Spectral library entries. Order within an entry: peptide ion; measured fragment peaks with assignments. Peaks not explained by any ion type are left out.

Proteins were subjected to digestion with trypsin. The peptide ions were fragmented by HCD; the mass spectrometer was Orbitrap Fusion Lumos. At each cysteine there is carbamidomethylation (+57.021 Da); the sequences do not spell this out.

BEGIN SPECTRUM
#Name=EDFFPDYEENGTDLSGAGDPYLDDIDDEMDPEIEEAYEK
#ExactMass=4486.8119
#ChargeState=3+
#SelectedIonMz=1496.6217
276.16 ... 104 [y2]
392.15 ... 142 [b3]
439.22 ... 188 [y3]
510.26 ... 129 [y4]
539.21 ... 181 [b4]
639.30 ... 157 [y5]
768.34 ... 333 [y6]
881.43 ... 84 [y7]
914.36 ... 162 [b7]
1043.40 ... 167 [b8]
1084.96 ... 123 [y18²⁺]
1107.52 ... 999 [y9]
1172.45 ... 149 [b9]
1215.02 ... 572 [y20²⁺]
1215.52 ... 932 [y20²⁺ 13C]
1222.55 ... 556 [y10]
1272.53 ... 80 [y21²⁺]
1286.49 ... 152 [b10]
1301.04 ... 355 [y22²⁺]
1336.55 ... 85 [y23²⁺]
1353.59 ... 206 [y11]
1365.07 ... 305 [y24²⁺]
1408.59 ... 247 [y25²⁺]
1444.56 ... 96 [b12]
1522.64 ... 90 [y27²⁺]
1559.57 ... 116 [b13]
1597.67 ... 80 [y13]
1672.67 ... 256 [b14]
1712.68 ... 271 [y14]
1759.70 ... 166 [b15]
1887.76 ... 222 [b17]
1940.81 ... 76 [y16]
2059.81 ... 281 [b19]
END SPECTRUM
Reliability: 0.98